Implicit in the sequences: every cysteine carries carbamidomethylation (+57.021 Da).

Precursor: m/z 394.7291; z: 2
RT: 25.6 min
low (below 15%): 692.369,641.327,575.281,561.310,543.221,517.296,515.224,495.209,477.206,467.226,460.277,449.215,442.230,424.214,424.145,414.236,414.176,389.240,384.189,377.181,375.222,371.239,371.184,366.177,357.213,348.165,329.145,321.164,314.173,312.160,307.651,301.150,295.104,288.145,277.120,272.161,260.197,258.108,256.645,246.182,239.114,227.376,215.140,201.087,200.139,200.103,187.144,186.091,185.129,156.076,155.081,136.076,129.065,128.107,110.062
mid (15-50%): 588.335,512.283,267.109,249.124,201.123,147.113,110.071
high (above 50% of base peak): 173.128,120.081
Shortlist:
  SLAGAELK, probability 0.99
Mods: none; Calculated monoisotopic mass: 787.4440 Da; Intensity explained: 42%; Bond coverage: 6 of 7; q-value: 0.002; Protein: Sulfhydryl oxidase 2 (QSOX2, Q6ZRP7); Neutral mass: 787.444 Da; Order not shown by the fragments: S1-L2
Fragment ions: y1+ = 147.113; a2+ = 173.128; internal-AGA = 200.103; b2+ = 201.123; internal-GAE = 258.108; y2+ = 260.197; b3+ = 272.161; internal-AEL = 314.173; internal-AGAE = 329.145; y3+ = 389.240; y4+ = 460.277; y5+ = 517.296; y6+ = 588.335

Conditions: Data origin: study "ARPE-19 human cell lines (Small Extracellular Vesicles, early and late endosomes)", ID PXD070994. Species of origin: Homo sapiens. Sample details: strain: ARPE-19; material: late endosomes; genotype: wild type. Proteolysis was carried out with trypsin. Mass spectrometer: Q Exactive HF.